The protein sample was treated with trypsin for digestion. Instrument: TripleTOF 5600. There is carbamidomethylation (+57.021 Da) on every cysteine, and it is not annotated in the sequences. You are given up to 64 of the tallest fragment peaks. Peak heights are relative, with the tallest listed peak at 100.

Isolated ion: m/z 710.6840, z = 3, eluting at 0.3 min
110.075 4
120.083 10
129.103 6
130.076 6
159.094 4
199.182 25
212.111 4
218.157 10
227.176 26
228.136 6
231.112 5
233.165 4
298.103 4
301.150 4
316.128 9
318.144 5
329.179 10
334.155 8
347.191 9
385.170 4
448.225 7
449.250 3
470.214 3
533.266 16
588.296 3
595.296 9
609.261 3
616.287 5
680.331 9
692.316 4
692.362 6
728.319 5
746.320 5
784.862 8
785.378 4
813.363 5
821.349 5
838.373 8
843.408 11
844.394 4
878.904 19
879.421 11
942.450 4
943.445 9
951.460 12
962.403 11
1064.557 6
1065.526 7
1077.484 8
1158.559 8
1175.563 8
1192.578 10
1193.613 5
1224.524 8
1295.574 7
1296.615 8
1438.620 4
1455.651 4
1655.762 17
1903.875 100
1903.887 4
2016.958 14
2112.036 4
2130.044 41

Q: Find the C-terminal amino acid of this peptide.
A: Lysine, symbol K.

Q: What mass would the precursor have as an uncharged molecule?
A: With 1.00728 as the proton mass, (m/z − 1.00728) × 3 = 2129.030 Da.

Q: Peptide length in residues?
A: Residue count: 17.

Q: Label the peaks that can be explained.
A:
* 347.19 = y3 +EAK
* 533.27 = y4 +W
* 680.33 = y5 +F
* 843.41 = y6 +Y
* 1158.56 = y9 +TDV
* 1455.65 = y11 +CH
* 728.32 = y11(2+)
* 784.86 = y12(2+) +L
* 1655.76 = y13 +S
* 878.90 = y14(2+) +T
* 1903.88 = y15 +F
* 2016.96 = y16 +L
* 227.18 = b2 +IL
* 129.10 = y1-18
* 329.18 = y3-18
* 1438.62 = y11-17
* 943.45 = y15-18(2+)
* 199.18 = a2
* 1065.53 = parent(2+)
* 2130.04 = parent
* 316.13 = internal-WE
* 334.16 = internal-FW
* 120.08 = F immonium
* 159.09 = W immonium

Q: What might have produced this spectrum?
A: ILFTSLCHTDVYFWEAK (0.99)